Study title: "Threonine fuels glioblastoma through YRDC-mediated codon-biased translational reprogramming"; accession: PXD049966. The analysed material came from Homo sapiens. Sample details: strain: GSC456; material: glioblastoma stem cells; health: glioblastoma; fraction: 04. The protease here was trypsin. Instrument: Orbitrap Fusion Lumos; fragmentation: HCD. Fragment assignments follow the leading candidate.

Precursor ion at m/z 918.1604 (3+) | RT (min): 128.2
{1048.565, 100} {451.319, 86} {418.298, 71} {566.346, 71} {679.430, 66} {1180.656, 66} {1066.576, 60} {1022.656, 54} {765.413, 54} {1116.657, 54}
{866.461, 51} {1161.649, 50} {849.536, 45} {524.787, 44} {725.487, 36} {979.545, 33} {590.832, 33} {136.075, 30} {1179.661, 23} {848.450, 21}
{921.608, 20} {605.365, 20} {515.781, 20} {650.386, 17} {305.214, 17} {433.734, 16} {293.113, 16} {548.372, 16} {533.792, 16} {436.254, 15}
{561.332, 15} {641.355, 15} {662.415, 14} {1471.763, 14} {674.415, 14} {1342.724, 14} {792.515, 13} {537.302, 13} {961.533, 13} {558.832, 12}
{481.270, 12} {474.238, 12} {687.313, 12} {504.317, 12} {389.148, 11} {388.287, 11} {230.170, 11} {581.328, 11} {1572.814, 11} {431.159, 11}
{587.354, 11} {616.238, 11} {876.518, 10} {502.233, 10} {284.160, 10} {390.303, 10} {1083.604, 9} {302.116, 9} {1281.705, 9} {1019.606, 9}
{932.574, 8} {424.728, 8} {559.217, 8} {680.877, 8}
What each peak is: [(136.075, "Y immonium"), (293.113, "internal-YE"), (305.214, "whole tag"), (389.148, "internal-PSM[Oxidation]G"), (436.254, "b1"), (451.319, "y1"), (502.233, "internal-PSM[Oxidation]GL"), (533.792, "y7-NH3 2+"), (537.302, "b2"), (558.832, "y8-CH4SO 2+"), (566.346, "y2"), (590.832, "y8 2+"), (641.355, "y9 2+"), (650.386, "b3"), (679.430, "y3"), (765.413, "b4"), (792.515, "y4"), (848.450, "b5-H2O"), (849.536, "y5"), (866.461, "b5"), (932.574, "y6-CH4SO"), (961.533, "b6-H2O"), (979.545, "b6"), (1019.606, "y7-CH4SO"), (1048.565, "b7-H2O"), (1066.576, "b7"), (1083.604, "y7"), (1116.657, "y8-CH4SO"), (1161.649, "b8-H2O"), (1179.661, "b8"), (1180.656, "y8"), (1281.705, "y9"), (1342.724, "b9"), (1471.763, "b10"), (1572.814, "b11")]
Proposed peptides: {"[TMTpro]-MTLDTLSIYETPSM[Oxidation]GLLDK[TMTpro]": 0.99}
Modifications: a TMTpro tag on the N-terminus, oxidation on M14 and a TMTpro tag on K19
Monoisotopic mass: 2751.4572 Da
Error: +0.8 ppm
Explained intensity: 68%
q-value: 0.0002
Source protein: Eukaryotic translation initiation factor 3 subunit B (EIF3B, P55884)
Residues: 441-459